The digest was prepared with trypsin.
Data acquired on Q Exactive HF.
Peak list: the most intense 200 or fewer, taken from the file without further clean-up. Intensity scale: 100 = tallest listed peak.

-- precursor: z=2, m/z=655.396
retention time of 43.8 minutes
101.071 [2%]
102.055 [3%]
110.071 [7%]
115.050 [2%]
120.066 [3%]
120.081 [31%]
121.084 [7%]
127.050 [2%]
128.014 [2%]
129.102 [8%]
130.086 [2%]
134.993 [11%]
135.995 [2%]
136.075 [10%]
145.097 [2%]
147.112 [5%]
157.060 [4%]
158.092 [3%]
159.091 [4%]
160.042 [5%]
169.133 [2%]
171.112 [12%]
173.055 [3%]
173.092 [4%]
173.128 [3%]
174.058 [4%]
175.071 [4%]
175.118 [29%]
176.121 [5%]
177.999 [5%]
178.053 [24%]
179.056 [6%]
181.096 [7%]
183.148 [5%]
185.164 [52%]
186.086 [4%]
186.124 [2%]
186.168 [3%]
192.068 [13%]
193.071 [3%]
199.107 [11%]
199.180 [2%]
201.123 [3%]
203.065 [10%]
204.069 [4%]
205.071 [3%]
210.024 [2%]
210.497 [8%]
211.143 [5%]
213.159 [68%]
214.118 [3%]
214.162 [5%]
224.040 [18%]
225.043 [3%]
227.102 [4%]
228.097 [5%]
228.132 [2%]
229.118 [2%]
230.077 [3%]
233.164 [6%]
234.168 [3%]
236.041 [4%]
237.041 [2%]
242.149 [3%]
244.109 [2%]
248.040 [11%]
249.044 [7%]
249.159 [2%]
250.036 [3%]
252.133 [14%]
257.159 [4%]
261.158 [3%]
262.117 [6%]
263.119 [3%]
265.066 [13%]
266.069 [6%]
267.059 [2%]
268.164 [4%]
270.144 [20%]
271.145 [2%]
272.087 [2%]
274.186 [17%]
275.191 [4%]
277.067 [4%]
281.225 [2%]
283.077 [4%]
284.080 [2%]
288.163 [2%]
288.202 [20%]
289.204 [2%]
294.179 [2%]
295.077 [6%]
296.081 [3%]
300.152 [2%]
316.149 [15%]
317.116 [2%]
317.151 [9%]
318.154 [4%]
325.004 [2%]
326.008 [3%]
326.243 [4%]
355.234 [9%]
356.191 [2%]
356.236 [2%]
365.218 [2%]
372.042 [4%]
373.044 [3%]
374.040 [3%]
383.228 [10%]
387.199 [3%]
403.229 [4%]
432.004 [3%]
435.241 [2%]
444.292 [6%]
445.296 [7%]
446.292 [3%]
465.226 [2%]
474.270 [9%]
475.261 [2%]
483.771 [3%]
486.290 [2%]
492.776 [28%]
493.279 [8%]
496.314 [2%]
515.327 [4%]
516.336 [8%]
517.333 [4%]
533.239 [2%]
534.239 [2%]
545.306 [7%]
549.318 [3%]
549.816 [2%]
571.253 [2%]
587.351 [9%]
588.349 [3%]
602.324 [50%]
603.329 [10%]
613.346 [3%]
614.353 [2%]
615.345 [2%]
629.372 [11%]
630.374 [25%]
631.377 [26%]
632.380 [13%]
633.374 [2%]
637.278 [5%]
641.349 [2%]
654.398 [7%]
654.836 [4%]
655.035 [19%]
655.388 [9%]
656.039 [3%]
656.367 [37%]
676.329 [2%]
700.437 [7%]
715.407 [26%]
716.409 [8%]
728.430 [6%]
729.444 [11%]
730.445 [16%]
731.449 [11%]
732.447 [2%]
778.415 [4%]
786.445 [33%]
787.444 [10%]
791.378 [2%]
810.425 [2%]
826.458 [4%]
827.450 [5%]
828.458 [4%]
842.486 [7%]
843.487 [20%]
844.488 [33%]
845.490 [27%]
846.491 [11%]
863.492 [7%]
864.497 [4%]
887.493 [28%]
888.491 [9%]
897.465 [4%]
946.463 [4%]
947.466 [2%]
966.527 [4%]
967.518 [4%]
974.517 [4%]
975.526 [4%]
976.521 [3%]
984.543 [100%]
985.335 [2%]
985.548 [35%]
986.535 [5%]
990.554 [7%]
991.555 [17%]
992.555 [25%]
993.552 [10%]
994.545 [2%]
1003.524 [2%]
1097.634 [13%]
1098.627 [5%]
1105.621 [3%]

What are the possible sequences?
1. LVLPTAIGAAEVR (prob. 99%)

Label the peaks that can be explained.
- 102.055: Imm-E
- 145.097: internal TA-CO
- 158.092: y1-NH3+
- 171.112: internal IG
- 173.092: internal TA
- 175.118: y1+
- 176.121: y1+ isotope
- 181.096: internal PT-H2O
- 183.148: internal LP-CO
- 185.164: a2+
- 186.168: a2+ isotope
- 199.107: internal PT
- 201.123: internal EV-CO
- 211.143: internal LP
- 213.159: b2+
- 214.162: b2+ isotope
- 229.118: internal EV
- 242.149: internal AIG
- 252.133: internal PTA-H2O
- 257.159: y2-NH3+
- 270.144: internal PTA
- 271.145: internal PTA isotope
- 274.186: y2+
- 275.191: y2+ isotope
- 300.152: internal AEV
- 326.243: b3+
- 383.228: internal LPTA
- 403.229: y3+
- 435.241: y9-H2O++
- 474.270: y4+
- 483.771: y10-H2O++
- 492.776: y10++
- 493.279: y10++ isotope
- 545.306: y5+
- 549.318: y11++
- 549.816: y11++ isotope
- 602.324: y6+
- 603.329: y6+ isotope
- 715.407: y7+
- 716.409: y7+ isotope
- 786.445: y8+
- 787.444: y8+ isotope
- 887.493: y9+
- 888.491: y9+ isotope
- 966.527: y10-H2O+
- 967.518: y10-NH3+
- 984.543: y10+
- 985.548: y10+ isotope
- 1097.634: y11+

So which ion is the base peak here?
The peak at m/z 984.543 is assigned to y10+, which represents the last 10 residues (PTAIGAAEVR), charge 1+.